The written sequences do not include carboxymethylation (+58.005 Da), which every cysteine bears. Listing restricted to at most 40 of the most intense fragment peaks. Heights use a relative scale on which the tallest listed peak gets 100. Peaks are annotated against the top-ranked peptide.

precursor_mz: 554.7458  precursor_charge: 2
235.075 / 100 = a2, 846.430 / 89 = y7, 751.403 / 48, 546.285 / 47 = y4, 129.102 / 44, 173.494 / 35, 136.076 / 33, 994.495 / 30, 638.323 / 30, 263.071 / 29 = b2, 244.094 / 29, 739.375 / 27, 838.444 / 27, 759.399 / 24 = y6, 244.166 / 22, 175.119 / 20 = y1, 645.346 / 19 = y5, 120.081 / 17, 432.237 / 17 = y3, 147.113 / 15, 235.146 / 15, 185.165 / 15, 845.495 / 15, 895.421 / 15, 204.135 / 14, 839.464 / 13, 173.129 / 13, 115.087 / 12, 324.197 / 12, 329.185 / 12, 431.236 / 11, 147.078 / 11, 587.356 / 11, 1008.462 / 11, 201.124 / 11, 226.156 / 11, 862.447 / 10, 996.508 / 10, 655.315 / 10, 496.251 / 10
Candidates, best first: {"TCSNVNWAR": "almost certain, 99%"}
PTMs: only the fixed ones
Elemental formula: C45H69N15O16S
Error: +0.3 ppm
Share of listed intensity explained: 37%
Bond coverage: 6 of 8
Species: Homo sapiens
Neutral mass: 1107.477 Da
Stretches of unproven order: T1-C2, W7-A8

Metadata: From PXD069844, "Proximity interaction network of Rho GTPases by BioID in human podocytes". Sample species: Homo sapiens. The sample: material: immortalized podocytes, streptavidin pulldown; treatment: BioID bait Rac1; genotype: wild type. Proteins were proteolysed with trypsin. Source instrument: Orbitrap Fusion.